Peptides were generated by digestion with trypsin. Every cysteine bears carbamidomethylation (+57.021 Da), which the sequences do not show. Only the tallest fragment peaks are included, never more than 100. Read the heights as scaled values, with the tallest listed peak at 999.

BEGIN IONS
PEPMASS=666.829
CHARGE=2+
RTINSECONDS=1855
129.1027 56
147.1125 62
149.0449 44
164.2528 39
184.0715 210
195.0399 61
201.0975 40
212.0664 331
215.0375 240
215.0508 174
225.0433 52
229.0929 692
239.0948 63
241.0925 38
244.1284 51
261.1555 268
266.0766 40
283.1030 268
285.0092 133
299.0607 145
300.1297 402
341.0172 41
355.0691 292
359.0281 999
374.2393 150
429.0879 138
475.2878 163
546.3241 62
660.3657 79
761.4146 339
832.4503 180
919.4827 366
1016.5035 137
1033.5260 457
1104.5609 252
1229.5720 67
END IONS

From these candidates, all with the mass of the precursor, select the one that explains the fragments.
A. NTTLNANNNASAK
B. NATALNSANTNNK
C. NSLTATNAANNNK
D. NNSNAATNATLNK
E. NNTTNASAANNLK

Which one? D, NNSNAATNATLNK. Matched b and y ions stand at 2 for A, 2 for B, 2 for C, 10 for D and 4 for E.

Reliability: confident, 99%
What each peak is: y1-H2O (129.1027), y1 (147.1125), a2 (201.0975), b2-NH3 (212.0664), b2 (229.0929), y2-NH3 (244.1284), y2 (261.1555), y3 (374.2393), y4 (475.2878), y5 (546.3241), y6 (660.3657), y7 (761.4146), y8 (832.4503), y11 (1104.5609)